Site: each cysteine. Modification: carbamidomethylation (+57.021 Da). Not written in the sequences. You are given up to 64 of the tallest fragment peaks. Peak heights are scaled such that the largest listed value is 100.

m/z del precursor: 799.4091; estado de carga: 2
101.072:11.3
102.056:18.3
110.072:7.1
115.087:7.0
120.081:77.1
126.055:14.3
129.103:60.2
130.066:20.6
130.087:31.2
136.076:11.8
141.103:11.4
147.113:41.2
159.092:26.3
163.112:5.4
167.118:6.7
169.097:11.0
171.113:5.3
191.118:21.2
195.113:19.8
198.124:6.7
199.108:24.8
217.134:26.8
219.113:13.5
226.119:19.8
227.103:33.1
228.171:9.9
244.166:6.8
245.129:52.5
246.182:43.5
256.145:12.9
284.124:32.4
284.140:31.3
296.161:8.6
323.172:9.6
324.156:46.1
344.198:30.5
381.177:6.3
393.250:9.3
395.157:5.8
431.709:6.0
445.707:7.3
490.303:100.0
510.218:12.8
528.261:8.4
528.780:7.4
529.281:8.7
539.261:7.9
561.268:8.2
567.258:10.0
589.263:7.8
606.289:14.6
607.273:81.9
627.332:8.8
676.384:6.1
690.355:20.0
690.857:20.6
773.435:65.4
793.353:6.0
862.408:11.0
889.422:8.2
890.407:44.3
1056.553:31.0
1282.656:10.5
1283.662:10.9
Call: FAPPQ[+0.9840]PADPWPFVK
Reliability: probable, 95%
Formula: C80H108N16O19
Precursor error: +3.7 ppm
Matched intensity: 63%
Bonds covered: 9 of 13
Measured neutral mass: 1596.804 Da
Order taken from the database: F1-A2, P4-Q5, P6-D8
Assignments:
101.072:11.3 n/a
102.056:18.3 n/a
110.072:7.1 n/a
115.087:7.0 n/a
120.081:77.1 Imm-F
126.055:14.3 n/a
129.103:60.2 y1-H2O+
130.066:20.6 n/a
130.087:31.2 y1-NH3+
136.076:11.8 n/a
141.103:11.4 n/a
147.113:41.2 y1+
159.092:26.3 Imm-W
163.112:5.4 n/a
167.118:6.7 n/a
169.097:11.0 n/a
171.113:5.3 n/a
191.118:21.2 a2+
195.113:19.8 n/a
198.124:6.7 n/a
199.108:24.8 n/a
217.134:26.8 n/a
219.113:13.5 b2+
226.119:19.8 n/a
227.103:33.1 n/a
228.171:9.9 y2-H2O+
244.166:6.8 n/a
245.129:52.5 n/a
246.182:43.5 y2+
256.145:12.9 n/a
284.124:32.4 int(PAD)
284.140:31.3 n/a
296.161:8.6 n/a
323.172:9.6 n/a
324.156:46.1 int(PPQ[+0.9840])
344.198:30.5 int(PFV)
381.177:6.3 int(PADP)
393.250:9.3 y3+
395.157:5.8 n/a
431.709:6.0 n/a
445.707:7.3 n/a
490.303:100.0 y4+
510.218:12.8 int(PQ[+0.9840]PAD)
528.261:8.4 int(PWPF)
528.780:7.4 y9++
529.281:8.7 y9++ iso1
539.261:7.9 n/a
561.268:8.2 n/a
567.258:10.0 int(PADPW)
589.263:7.8 n/a
606.289:14.6 n/a
607.273:81.9 int(PPQ[+0.9840]PAD)
627.332:8.8 int(PWPFV)
676.384:6.1 y5+
690.355:20.0 y12++
690.857:20.6 y12++ iso1
773.435:65.4 y6+
793.353:6.0 n/a
862.408:11.0 n/a
889.422:8.2 n/a
890.407:44.3 n/a
1056.553:31.0 y9+
1282.656:10.5 y11+
1283.662:10.9 y11+ iso1

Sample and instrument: The specimen is from Equus caballus. Conditions of this sample: material: synovial fluid; extract: native (no depletion). Digestion of the proteins employed trypsin. Data were collected on Q Exactive.